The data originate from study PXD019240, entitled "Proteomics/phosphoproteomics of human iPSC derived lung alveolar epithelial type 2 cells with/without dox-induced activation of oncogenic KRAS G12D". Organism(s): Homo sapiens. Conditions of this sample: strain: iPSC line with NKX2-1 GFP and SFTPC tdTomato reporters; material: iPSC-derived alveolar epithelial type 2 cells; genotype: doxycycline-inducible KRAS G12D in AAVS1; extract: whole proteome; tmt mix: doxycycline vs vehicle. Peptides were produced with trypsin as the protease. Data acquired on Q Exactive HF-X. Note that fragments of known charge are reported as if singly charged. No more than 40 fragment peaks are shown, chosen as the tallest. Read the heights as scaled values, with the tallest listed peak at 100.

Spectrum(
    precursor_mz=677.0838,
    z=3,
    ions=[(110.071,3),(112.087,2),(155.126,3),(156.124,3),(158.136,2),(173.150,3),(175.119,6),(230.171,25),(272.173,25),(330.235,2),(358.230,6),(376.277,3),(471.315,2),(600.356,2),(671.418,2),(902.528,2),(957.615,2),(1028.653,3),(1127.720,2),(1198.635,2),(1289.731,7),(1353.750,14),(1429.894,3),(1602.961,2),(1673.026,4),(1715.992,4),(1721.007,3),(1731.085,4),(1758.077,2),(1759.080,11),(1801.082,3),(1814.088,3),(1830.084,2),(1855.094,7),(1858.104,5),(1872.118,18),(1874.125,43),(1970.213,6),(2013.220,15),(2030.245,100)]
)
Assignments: y1 = 175.119, y2 = 272.173, y6 = 902.528, y9 = 1429.894, b1 = 358.230, b2 = 471.315, b3 = 600.356, b4 = 957.615, b5 = 1028.653, b6 = 1127.720, b10 = 1758.077, a1 = 330.235, immonium R-NH3 = 112.087, tag ion = 230.171
Proposed peptide: [TMT6plex]-QLEK[TMT6plex]AVSGK[TMT6plex]EPR, confident, 99%
PTMs: a TMT 6/10/11-plex tag on the N-terminus, a TMT 6/10/11-plex tag on K4 and a TMT 6/10/11-plex tag on K9
Molecular formula: C81[13C]12H160N21[15N]3O25
Share of listed intensity explained: 24%
Bond coverage: 8 of 11
From protein: 26S proteasome non-ATPase regulatory subunit 3 (PSMD3, O43242)
Observed mass: 2028.230 Da